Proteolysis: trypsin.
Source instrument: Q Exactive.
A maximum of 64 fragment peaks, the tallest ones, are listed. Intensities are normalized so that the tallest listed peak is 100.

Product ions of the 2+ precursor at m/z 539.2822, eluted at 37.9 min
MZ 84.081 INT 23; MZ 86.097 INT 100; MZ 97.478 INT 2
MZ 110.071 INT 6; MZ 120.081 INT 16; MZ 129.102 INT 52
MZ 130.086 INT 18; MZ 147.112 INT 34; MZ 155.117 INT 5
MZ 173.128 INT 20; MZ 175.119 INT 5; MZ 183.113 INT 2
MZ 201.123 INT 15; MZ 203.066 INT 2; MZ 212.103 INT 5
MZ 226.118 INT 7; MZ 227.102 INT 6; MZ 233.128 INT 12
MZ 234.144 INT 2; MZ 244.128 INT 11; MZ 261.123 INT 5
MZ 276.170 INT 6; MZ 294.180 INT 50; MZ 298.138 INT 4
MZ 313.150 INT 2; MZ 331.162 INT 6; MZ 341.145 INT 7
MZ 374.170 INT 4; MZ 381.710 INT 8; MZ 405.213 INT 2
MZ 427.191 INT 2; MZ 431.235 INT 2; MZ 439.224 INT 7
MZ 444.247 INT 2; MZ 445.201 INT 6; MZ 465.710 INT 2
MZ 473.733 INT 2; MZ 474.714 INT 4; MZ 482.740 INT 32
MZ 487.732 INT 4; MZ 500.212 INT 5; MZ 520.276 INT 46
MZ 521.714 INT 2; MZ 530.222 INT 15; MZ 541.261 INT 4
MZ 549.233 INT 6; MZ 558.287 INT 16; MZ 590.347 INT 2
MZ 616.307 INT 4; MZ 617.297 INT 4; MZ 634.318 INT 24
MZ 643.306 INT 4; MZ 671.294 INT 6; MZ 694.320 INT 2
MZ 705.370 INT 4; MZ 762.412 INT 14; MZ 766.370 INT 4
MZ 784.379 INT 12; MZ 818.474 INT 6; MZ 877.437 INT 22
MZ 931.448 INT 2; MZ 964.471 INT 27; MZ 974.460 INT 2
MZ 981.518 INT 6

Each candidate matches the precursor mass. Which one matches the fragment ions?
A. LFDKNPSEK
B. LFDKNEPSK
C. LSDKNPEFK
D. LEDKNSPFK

Candidate C.

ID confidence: high
Peak assignments: 84.081 imm. K-17, 86.097 imm. L/I, 120.081 imm. F, 129.102 y1-18, 130.086 y1-17, 147.112 y1, 173.128 a2, 183.113 b2-18, 201.123 b2, 203.066 internal SD, 212.103 internal NP, 227.102 internal PE, 244.128 internal DK, 276.170 y2-18, 294.180 y2, 298.138 b3-18, 313.150 internal SDK-18, 331.162 internal SDK, 341.145 internal NPE, 374.170 internal PEF, 381.710 y6(2+), 405.213 y3-18, 439.224 y7(2+), 444.247 b4, 445.201 internal SDKN, 473.733 y8-18(2+), 482.740 y8(2+), 520.276 y4, 541.261 b5-17, 558.287 b5, 616.307 y5-18, 617.297 y5-17, 634.318 y5, 762.412 y6, 766.370 b7-18, 784.379 b7, 877.437 y7, 931.448 b8, 964.471 y8